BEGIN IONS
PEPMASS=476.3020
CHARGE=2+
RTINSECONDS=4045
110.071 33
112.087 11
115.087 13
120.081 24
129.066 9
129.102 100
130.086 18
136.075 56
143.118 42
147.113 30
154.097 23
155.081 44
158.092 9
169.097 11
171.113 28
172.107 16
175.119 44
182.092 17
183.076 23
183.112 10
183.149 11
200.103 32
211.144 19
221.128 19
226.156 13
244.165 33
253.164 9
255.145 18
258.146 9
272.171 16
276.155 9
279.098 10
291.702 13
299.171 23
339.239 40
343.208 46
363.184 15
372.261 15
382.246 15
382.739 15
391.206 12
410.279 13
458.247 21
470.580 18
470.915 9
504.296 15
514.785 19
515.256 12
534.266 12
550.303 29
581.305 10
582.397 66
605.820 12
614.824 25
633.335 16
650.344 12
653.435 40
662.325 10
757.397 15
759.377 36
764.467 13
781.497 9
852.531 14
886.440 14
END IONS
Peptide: VAQAPLKPK - 99%
Modifications: none; Molecular formula: C44H78N12O11; Calculated mass: 950.5913 Da; Error: -1.9 ppm; Cleavages seen: 7 of 8; Peptide ends: one end was not made by the enzyme; Order taken from the database: P5-L6
Labelled peaks:
y(1)-18	129.102
y(1)-17	130.086
a(2)	143.118
y(1)	147.113
b(2)	171.113
y(2)-18	226.156
y(2)	244.165
y(5)^2+	291.702
b(3)	299.171
int. PLK	339.239
y(3)	372.261
y(7)-17^2+	382.739
y(5)	582.397
y(6)	653.435
y(7)-17	764.467
y(7)	781.497
y(8)	852.531

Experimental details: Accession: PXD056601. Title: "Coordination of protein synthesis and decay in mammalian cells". In terms of species, the sample is from Mus musculus. The sample was digested using trypsin. These are HCD spectra acquired on Orbitrap Exploris 480.